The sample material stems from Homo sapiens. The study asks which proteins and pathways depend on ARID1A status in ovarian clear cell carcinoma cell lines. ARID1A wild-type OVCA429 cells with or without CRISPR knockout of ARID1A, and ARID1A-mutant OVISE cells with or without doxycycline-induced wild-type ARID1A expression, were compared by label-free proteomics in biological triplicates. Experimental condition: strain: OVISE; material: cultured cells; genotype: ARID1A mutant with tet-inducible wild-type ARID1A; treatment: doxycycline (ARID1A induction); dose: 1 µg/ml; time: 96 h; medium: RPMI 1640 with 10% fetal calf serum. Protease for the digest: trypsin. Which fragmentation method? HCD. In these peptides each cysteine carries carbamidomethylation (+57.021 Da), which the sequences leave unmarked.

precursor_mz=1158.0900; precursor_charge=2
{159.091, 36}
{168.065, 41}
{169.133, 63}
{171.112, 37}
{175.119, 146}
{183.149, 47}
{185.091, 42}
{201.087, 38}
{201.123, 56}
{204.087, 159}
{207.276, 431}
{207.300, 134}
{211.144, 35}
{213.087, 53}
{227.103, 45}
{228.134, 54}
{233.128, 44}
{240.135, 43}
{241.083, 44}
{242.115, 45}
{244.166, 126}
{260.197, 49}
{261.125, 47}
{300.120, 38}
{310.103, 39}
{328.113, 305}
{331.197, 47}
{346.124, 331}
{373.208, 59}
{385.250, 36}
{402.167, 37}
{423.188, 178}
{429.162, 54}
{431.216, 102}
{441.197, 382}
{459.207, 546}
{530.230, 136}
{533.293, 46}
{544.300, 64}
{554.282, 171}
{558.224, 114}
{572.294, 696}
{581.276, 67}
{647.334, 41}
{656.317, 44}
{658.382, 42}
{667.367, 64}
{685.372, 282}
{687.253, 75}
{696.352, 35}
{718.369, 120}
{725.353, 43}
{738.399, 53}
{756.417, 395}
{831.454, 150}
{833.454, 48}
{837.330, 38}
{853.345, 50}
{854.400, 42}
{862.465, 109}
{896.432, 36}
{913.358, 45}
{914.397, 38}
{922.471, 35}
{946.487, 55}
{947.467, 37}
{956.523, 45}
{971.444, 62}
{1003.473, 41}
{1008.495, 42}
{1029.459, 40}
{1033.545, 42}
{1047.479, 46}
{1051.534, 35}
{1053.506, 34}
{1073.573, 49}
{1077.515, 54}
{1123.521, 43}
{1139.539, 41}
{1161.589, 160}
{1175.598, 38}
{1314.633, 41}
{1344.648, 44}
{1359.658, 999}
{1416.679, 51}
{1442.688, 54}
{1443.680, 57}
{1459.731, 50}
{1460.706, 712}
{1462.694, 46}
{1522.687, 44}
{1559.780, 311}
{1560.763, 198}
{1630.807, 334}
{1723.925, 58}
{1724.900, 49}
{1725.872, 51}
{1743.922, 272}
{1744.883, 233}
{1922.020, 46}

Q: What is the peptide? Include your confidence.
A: (+42.01)-ESSLILAVTPANMDLANSDALK - very strong

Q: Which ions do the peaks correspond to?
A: int(AV) = 171.112, int(SL) = 201.123, b2-H2O = 241.083, y2 = 260.197, b3-H2O = 328.113, b3 = 346.124, a4 = 431.216, b4-H2O = 441.197, b4 = 459.207, y5 = 533.293, a5 = 544.300, b5-H2O = 554.282, b5 = 572.294, y6 = 647.334, b6-H2O = 667.367, b6 = 685.372, y7 = 718.369, b7-H2O = 738.399, b7 = 756.417, y8 = 831.454, y9 = 946.487, b9 = 956.523, y10 = 1077.515, y13 = 1359.658, y14-H2O = 1442.688, y14-NH3 = 1443.680, y14 = 1460.706, y15 = 1559.780, y16 = 1630.807, y17-H2O = 1725.872, y17 = 1743.922

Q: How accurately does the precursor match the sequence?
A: Compared with the calculated m/z (1158.0936), the error amounts to -3.1 ppm.

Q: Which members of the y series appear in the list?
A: y2, y5, y6, y7, y8, y9, y10, y13, y14, y15, y16 and y17.

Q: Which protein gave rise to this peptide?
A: Dynamin-2 (DNM2, P50570), residues 167 to 188.

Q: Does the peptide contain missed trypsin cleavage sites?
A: The peptide contains none.